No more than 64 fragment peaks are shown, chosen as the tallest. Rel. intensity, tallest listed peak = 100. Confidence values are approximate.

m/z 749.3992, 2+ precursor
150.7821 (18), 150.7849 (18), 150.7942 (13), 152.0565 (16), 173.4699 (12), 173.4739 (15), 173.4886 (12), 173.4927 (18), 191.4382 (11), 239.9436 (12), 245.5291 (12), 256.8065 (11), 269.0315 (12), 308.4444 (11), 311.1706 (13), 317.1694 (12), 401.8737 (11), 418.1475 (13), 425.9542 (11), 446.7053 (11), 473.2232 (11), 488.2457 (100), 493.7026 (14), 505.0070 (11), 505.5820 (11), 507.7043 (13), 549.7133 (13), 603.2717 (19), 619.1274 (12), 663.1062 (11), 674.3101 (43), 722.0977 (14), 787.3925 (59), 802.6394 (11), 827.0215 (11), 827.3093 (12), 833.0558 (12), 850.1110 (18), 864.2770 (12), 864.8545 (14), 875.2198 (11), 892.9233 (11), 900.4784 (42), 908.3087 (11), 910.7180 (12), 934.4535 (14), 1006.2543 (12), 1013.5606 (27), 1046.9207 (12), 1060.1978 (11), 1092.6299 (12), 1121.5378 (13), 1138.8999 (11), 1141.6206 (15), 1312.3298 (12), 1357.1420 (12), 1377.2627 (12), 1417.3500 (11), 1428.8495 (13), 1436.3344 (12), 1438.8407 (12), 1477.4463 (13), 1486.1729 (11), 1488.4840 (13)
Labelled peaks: y4 (488.2457), y5 (603.2717), y6 (674.3101), y7 (787.3925), y8 (900.4784), y9 (1013.5606), y10 (1141.6206)
Peptide call: EGAVQLLLADPSER, confident, 99%
PTMs: none
Theoretical neutral mass: 1496.7835 Da
Share of listed intensity explained: 30%
Backbone bonds with an ion: 7 of 13
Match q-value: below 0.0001
From protein: Importin N-terminal domain-containing protein (CHLRE_02g084650v5, A0A2K3E0S6)
Protein positions: 121-134
Taxon: Chlamydomonas reinhardtii
Precursor neutral mass: 1496.784 Da

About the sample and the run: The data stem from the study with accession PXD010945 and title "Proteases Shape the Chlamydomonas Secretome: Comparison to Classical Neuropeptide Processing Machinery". Species: Chlamydomonas reinhardtii. Sample conditions: material: soluble secretome of mating gametes; extract: SDS-PAGE gel slice, tryptic digest. Protease used: trypsin. Run on Orbitrap Fusion.